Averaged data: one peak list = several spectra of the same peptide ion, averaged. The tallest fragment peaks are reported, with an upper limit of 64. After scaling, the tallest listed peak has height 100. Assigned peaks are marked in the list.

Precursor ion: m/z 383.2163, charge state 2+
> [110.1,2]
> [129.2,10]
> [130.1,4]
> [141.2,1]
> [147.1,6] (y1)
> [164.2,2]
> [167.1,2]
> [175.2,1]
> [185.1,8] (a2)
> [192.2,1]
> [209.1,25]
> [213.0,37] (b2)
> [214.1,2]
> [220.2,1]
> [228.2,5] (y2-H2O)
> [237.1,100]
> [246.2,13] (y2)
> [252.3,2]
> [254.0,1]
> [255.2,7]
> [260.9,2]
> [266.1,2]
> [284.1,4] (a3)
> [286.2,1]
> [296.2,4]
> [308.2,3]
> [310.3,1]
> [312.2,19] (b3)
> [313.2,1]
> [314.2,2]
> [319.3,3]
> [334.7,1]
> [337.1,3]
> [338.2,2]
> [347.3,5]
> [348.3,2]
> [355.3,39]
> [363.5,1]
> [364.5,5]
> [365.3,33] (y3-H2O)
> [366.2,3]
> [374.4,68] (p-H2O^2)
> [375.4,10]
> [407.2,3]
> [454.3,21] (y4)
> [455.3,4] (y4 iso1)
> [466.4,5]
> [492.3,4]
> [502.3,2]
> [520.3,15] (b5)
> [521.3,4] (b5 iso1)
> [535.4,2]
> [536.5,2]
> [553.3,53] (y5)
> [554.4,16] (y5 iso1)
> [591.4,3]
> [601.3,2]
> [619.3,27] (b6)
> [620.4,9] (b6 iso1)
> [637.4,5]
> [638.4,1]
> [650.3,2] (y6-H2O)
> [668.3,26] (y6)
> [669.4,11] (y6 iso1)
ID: PDVAHVK (confident)
Mods: none
Molecular formula: C34H56N10O10
Monoisotopic mass: 764.4181 Da
Protein's organism: Rattus norvegicus
Stretches of unproven order: A4-H5

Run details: Organism(s): Rattus norvegicus. Fragmentation | CID. Fragments were measured at unit resolution, so match them within 0.5 m/z.